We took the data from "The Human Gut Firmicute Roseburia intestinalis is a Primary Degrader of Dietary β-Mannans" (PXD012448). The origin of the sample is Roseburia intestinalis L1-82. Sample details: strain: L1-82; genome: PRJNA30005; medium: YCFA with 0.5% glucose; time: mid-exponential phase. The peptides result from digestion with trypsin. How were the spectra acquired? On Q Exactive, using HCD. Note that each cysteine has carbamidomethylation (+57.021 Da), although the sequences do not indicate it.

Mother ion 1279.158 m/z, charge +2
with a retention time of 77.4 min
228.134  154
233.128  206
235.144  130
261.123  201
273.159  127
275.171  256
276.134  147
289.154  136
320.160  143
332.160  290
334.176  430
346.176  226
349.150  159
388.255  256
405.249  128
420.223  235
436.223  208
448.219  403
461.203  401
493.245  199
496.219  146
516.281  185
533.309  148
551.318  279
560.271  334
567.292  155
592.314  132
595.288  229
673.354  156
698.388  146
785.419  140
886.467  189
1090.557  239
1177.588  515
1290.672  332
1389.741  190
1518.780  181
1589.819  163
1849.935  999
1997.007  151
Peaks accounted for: 228.134 int VGA; 233.128 int PY-CO; 261.123 int PY; 275.171 y_3; 276.134 int GAF; 320.160 int GYV; 332.160 int PYA; 334.176 b_3; 388.255 y_4; 461.203 int PYAE; 551.318 y_5; 560.271 int PYAEV; 673.354 int PYAEVI; 698.388 y_6; 785.419 y_7; 886.467 y_8; 1090.557 y_10; 1177.588 y_11; 1290.672 y_12; 1389.741 y_13; 1518.780 y_14; 1589.819 y_15; 1849.935 y_17; 1997.007 y_18
What it could be:
  IGYVGAFPYAEVISGFTSFYLGAK [near certain, 99%]
Calculated monoisotopic mass: 2556.2941 Da
Bond coverage: 15 of 23
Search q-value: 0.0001
Measured neutral mass: 2556.301 Da
Order not fixed by the main ion series: I1-Y3, V4-A6, P8-Y9, G15-F16, G22-K24